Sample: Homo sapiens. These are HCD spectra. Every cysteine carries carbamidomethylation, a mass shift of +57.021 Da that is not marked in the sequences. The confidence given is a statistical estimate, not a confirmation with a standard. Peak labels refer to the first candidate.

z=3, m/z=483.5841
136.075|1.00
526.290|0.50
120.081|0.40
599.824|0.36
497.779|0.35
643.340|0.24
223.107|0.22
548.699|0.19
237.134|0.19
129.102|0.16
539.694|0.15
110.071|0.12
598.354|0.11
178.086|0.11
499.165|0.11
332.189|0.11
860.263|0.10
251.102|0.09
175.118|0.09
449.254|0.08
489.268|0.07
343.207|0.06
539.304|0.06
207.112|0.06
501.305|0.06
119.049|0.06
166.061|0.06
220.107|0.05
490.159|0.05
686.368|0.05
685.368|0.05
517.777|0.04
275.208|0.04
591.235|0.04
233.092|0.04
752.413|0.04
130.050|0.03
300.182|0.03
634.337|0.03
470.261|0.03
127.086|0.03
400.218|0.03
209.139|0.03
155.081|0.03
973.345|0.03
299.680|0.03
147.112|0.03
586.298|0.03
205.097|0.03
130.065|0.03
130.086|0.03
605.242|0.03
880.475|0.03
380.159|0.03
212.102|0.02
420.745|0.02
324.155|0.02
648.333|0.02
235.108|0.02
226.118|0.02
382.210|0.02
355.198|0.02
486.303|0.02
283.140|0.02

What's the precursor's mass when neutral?
From (m/z − 1.00728) × 3 we get 1447.730 Da.

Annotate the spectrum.
y1 +R 175.118
y3 +PA 343.207
y8^2 420.745
y9^2 +G 449.254
y10^2 +P 497.779
y11^2 +G 526.290
y12^2 +F 599.824
y12^3 400.218
y13^2 +S 643.340
b2 +YS 251.102
y5-NH3 539.304
y7-NH3 752.413
y9-NH3 880.475
y10-NH3^2 489.268
y11-NH3^2 517.777
y13-H2O^2 634.337
b2-H2O 233.092
b3-H2O 380.159
a2 223.107
GP-CO internal 127.086
GP internal 155.081
FG internal 205.097
SF-CO internal 207.112
GPG internal 212.102
PGA internal 226.118
SF internal 235.108
GPGA internal 283.140
imm(F) 120.081
imm(Y) 136.075

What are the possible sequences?
#1 YSFGPGANVGRPAR (high, 99%)